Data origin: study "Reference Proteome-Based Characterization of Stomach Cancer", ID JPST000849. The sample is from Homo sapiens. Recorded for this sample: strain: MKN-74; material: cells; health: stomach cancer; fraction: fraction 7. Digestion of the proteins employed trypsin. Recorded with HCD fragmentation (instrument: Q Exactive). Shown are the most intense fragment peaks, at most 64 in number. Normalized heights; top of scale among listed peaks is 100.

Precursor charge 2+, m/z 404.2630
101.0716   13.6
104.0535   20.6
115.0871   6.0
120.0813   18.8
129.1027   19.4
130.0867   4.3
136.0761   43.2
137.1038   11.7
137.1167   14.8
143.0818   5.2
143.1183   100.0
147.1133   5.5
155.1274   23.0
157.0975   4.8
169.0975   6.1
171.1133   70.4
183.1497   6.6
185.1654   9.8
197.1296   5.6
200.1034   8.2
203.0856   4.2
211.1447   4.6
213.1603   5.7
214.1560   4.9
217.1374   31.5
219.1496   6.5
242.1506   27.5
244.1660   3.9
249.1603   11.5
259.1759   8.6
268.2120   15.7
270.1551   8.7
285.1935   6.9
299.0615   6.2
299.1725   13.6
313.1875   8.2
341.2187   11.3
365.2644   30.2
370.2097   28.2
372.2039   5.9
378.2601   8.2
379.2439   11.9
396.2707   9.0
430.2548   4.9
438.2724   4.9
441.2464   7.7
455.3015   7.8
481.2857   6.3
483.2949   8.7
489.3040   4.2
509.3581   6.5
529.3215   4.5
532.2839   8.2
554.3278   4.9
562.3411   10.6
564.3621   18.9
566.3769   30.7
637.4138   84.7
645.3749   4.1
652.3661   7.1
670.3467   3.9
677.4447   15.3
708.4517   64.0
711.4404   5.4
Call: VAAGLQIK(+8)
ID confidence: very strong
Mods: a heavy SILAC label on K8
Monoisotopic mass: 806.5105 Da
Precursor error: +1.1 ppm
Explained intensity: 56%
Bond coverage: 7 of 7
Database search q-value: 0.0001
Protein: Importin subunit beta-1 (KPNB1, Q14974)
Position in protein: 55-62
Residues whose order the peaks leave open: none
Annotation: {"155.1274": "y1 +K(+8)", "268.2120": "y2 +I", "396.2707": "y3 +Q", "509.3581": "y4 +L", "566.3769": "y5 +G", "637.4138": "y6 +A", "708.4517": "y7 +A", "171.1133": "b2 +VA", "242.1506": "b3 +A", "299.1725": "b4 +G", "137.1167": "y1-H2O", "378.2601": "y3-H2O", "379.2439": "y3-NH3", "143.1183": "a2", "214.1560": "a3", "115.0871": "internal AA-CO", "143.0818": "internal AA", "200.1034": "internal AAG", "313.1875": "internal AAGL", "370.2097": "internal AGLQ", "101.0716": "imm(Q)"}